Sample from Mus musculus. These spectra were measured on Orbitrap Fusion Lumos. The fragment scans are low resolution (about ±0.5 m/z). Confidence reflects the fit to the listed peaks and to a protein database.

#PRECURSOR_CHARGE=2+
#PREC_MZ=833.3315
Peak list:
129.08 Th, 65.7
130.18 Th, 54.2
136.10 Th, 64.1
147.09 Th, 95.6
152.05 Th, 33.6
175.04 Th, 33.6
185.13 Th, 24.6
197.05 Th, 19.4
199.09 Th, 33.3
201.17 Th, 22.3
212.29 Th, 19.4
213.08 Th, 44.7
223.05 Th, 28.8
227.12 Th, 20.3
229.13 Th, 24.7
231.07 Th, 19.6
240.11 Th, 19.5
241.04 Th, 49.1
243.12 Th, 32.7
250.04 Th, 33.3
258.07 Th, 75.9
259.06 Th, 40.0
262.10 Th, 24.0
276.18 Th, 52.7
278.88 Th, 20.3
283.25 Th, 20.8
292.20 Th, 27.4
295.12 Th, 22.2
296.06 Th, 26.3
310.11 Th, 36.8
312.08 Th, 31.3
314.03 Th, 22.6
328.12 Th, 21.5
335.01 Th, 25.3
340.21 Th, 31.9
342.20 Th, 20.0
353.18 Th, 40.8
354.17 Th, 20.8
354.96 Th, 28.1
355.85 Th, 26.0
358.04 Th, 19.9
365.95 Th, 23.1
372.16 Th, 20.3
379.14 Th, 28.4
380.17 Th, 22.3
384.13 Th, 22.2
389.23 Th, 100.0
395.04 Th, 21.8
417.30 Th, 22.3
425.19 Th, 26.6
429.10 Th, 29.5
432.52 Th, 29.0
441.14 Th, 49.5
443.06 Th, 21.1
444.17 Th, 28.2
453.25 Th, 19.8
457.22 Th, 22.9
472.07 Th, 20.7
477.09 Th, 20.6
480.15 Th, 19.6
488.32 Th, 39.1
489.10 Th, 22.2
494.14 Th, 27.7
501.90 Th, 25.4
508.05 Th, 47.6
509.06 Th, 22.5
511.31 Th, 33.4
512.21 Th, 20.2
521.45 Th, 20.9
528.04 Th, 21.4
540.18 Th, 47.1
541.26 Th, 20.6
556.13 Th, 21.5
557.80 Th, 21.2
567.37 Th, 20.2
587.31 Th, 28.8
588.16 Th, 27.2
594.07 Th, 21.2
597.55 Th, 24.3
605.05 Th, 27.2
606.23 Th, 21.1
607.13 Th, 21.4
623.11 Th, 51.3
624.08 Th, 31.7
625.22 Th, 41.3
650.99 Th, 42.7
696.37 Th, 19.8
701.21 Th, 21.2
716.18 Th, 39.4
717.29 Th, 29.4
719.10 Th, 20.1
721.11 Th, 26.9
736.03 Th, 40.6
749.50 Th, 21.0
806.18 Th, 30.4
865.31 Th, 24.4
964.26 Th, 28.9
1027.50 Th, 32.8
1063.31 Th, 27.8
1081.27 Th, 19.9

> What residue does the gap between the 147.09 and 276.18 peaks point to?
The gap amounts to 129.09; the matching residue is glutamate (E) at residue mass 129.04.

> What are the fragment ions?
147.09 y1
276.18 y2
389.23 y3
488.32 y4
587.31 y5
129.08 y1-18
372.16 y3-17
1027.50 y9-98
241.04 b2-18
328.12 b3-98
443.06 b4-98
231.07 a2

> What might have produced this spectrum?
1) EES[Phospho]DT[Phospho]DLEVVLEK: 99%

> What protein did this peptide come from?
Lysine-rich nucleolar protein 1 (Knop1, Q9Z2Q2), residues 310 to 322.

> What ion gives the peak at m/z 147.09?
Ion: y1. m/z: 147.09. Corresponds to the last residue (K), charge 1+.

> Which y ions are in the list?
y1, y2, y3, y4 and y5.